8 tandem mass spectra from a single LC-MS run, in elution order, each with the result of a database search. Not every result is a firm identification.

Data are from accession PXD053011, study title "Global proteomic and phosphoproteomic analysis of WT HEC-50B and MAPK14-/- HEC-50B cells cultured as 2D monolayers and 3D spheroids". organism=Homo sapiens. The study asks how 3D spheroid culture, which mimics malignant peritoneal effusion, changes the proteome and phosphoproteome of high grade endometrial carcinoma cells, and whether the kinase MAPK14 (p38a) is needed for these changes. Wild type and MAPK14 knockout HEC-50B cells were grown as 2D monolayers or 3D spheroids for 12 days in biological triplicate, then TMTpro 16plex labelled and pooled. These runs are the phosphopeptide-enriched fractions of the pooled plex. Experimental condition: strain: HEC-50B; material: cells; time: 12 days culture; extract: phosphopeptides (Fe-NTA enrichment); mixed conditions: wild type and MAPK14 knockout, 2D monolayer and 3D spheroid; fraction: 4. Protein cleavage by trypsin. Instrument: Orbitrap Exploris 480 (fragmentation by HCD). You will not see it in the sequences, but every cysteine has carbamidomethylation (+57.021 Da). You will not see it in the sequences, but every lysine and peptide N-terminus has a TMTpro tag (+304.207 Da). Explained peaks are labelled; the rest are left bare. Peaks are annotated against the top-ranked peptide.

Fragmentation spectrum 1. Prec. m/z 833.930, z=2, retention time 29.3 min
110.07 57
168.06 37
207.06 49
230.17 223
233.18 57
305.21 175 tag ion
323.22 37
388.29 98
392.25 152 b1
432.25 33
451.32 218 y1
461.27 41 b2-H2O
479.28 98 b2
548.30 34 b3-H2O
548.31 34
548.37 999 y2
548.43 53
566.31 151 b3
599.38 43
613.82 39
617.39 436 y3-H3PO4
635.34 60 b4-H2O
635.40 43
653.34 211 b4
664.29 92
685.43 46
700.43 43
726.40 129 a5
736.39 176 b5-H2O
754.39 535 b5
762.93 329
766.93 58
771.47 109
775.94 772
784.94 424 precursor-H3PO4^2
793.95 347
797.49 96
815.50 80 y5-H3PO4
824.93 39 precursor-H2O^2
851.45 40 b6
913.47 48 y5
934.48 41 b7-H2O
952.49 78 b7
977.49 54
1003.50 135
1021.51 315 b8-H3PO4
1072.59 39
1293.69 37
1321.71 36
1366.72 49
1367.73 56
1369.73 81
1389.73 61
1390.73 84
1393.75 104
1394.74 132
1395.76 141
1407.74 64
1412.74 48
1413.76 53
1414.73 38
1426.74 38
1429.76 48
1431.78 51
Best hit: SSSSTPTS(+79.97)PK
Assignment confidence: fairly high, 95%
Theoretical neutral mass: 1665.8472 Da | Cleavages seen: 9 of 9 | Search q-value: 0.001 | Protein match: F-actin-uncapping protein LRRC16A (CARMIL1, Q5VZK9) | Protein's organism: Homo sapiens

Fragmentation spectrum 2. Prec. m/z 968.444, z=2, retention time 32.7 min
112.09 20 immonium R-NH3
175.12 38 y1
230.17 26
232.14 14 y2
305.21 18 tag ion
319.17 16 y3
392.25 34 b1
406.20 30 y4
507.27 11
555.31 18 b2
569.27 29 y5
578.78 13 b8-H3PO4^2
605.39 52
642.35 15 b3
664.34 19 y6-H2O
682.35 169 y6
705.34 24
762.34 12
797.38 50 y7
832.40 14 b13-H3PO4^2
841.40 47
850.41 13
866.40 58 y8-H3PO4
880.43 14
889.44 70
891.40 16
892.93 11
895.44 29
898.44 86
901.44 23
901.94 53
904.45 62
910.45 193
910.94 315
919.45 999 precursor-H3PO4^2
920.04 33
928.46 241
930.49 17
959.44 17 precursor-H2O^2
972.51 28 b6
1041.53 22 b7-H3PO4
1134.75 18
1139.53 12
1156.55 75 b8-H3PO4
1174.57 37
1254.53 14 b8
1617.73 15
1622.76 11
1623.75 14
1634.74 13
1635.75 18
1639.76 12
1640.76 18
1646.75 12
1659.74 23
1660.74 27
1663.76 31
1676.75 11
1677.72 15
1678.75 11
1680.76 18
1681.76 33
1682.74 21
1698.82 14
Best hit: SYSSSRS(+79.97)DLYSSGR
Assignment confidence: high, 98%
Theoretical neutral mass: 1934.8696 Da | Cleavages seen: 11 of 13 | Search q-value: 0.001 | Protein match: RNA-binding motif protein, X chromosome (RBMX, P38159) | Protein's organism: Homo sapiens | Peptide ends: one end was not made by the enzyme

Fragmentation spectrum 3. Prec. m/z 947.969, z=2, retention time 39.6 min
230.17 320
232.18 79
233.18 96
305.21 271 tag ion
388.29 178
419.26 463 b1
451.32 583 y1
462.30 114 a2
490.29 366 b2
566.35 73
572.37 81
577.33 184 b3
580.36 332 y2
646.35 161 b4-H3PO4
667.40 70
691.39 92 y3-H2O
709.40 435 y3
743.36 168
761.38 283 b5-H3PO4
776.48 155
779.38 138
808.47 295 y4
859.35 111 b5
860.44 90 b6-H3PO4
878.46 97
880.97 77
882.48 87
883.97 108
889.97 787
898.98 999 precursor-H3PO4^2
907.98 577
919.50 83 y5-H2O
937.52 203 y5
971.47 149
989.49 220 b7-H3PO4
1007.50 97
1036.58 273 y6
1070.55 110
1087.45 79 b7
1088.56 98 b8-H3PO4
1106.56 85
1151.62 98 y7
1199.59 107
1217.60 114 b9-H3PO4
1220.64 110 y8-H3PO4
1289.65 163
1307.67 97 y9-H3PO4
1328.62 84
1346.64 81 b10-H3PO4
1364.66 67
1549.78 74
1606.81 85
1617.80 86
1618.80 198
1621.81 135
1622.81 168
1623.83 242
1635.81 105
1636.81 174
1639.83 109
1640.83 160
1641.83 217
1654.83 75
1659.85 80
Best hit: NASS(+79.97)DVEVEEK
Assignment confidence: high, 99%
Theoretical neutral mass: 1893.9218 Da | Cleavages seen: 10 of 10 | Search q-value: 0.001 | Protein match: PC4 and SFRS1-interacting protein (PSIP1, O75475) | Protein's organism: Homo sapiens | Peptide ends: one end was not made by the enzyme

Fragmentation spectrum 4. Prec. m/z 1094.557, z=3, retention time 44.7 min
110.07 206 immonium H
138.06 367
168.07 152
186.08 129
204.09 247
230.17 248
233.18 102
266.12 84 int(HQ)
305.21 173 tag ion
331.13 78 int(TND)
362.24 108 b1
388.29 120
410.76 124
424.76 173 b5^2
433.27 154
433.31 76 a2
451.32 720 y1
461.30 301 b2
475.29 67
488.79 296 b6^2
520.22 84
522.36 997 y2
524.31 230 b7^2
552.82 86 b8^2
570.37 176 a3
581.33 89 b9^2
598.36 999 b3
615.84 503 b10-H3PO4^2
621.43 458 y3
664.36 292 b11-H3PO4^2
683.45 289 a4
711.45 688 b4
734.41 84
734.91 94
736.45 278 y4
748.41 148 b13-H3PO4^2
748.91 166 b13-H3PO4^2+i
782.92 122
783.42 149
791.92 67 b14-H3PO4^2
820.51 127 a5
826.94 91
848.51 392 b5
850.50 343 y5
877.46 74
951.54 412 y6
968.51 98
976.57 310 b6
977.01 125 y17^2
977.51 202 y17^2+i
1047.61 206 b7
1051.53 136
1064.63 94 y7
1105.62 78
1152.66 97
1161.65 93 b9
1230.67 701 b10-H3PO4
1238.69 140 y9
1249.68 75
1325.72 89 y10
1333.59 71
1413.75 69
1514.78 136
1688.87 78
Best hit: GVHIHQAGGS(+79.97)PPASSTSSSSLTNDVAK via the M+1 peak
Assignment confidence: high, 99%
Theoretical neutral mass: 3279.6382 Da | Cleavages seen: 19 of 26 | Protein match: Regulatory-associated protein of mTOR (RPTOR, Q8N122) | Protein's organism: Homo sapiens

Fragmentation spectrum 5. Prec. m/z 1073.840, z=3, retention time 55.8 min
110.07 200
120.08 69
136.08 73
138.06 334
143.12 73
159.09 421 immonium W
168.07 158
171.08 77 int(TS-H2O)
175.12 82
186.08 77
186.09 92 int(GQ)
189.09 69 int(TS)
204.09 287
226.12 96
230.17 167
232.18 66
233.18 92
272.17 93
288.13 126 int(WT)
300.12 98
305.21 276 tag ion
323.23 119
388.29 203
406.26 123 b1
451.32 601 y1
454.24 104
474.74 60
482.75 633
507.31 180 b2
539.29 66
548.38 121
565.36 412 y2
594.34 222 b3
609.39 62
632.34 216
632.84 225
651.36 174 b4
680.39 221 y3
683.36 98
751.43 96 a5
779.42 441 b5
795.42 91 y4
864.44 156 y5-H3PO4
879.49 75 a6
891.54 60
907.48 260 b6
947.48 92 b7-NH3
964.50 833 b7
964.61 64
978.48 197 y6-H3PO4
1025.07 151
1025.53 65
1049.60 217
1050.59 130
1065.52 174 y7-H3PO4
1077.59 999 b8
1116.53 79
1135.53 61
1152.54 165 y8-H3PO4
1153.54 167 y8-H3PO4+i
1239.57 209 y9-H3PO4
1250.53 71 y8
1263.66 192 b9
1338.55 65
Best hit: TTSGQQGIWTSTESLSSSNS(+79.97)DDNK via the M+1 peak
Assignment confidence: high, 99%
Theoretical neutral mass: 3217.4909 Da | Cleavages seen: 14 of 23 | Protein match: KN motif and ankyrin repeat domain-containing protein 1 (KANK1, Q14678) | Protein's organism: Homo sapiens

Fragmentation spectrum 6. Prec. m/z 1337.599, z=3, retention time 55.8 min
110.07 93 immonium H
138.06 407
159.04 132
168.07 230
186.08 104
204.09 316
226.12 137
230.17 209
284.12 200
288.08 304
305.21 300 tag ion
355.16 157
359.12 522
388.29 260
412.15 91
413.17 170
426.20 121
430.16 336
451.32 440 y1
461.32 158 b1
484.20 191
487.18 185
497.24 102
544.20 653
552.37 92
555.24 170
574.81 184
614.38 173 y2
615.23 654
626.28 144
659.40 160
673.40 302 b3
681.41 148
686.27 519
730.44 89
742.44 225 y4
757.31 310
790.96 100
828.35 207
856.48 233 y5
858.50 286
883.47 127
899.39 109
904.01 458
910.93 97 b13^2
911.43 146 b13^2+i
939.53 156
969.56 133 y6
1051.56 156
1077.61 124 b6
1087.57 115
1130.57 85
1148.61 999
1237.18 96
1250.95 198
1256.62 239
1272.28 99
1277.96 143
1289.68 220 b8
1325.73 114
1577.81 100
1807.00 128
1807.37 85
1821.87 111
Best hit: RPDIQYPDATDEDITS(+79.97)HM(+15.99)ES(+79.97)EELNGAYK via the M+2 peak
Assignment confidence: low, 45%
Not ruled out: RPDIQYPDATDEDIT(+79.97)S(+79.97)HM(+15.99)ESEELNGAYK via the M+2 peak (very low, 25%); RPDIQYPDATDEDIT(+79.97)SHM(+15.99)ES(+79.97)EELNGAYK via the M+2 peak (very low, 20%)
Localization is not certain.
Protein match: Osteopontin (SPP1, P10451) | Protein's organism: Homo sapiens

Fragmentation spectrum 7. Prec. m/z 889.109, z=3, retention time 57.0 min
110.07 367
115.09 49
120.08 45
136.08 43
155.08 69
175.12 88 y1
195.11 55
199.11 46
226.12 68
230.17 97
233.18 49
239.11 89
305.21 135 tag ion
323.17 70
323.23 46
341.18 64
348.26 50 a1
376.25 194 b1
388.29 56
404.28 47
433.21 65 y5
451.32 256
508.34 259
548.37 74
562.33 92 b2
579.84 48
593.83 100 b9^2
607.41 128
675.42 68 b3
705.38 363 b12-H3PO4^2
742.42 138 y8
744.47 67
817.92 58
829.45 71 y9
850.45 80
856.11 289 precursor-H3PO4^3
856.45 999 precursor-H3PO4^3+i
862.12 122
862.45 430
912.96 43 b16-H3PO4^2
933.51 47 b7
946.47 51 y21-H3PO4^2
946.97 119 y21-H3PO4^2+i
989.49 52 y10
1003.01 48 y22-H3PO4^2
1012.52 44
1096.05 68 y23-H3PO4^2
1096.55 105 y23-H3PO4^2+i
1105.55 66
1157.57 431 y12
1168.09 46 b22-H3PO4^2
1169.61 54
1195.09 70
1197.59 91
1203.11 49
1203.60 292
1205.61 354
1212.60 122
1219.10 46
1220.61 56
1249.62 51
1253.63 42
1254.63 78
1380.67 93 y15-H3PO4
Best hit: AWLGGGSPRPGS(+79.97)PACSPVLGSGGR via the M+1 peak
Assignment confidence: high, 99%
Theoretical neutral mass: 2663.2964 Da | Cleavages seen: 11 of 23 | Protein match: Diacylglycerol kinase theta (DGKQ, P52824) | Protein's organism: Homo sapiens

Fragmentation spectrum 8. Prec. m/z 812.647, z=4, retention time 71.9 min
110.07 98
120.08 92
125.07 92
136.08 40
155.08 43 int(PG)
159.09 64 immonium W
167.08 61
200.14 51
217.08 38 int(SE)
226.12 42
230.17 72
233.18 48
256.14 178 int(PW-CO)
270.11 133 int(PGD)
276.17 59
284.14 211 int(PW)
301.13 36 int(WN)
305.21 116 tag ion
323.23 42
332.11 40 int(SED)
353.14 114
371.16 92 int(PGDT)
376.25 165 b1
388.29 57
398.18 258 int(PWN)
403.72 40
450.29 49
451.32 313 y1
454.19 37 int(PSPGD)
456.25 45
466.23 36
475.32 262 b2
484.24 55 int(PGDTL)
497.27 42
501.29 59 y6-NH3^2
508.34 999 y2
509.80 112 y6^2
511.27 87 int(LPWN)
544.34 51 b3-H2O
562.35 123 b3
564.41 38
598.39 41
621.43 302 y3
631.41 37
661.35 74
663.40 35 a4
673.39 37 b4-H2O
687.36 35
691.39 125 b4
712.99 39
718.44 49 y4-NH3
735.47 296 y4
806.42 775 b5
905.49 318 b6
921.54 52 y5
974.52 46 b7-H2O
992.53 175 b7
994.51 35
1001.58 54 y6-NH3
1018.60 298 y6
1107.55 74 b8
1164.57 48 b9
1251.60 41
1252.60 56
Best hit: AVSEDVSN(+0.98)GS(+79.97)SGSPSPGDTLPWNLGK
Assignment confidence: fairly high, 90%
Theoretical neutral mass: 3246.5579 Da | Cleavages seen: 15 of 25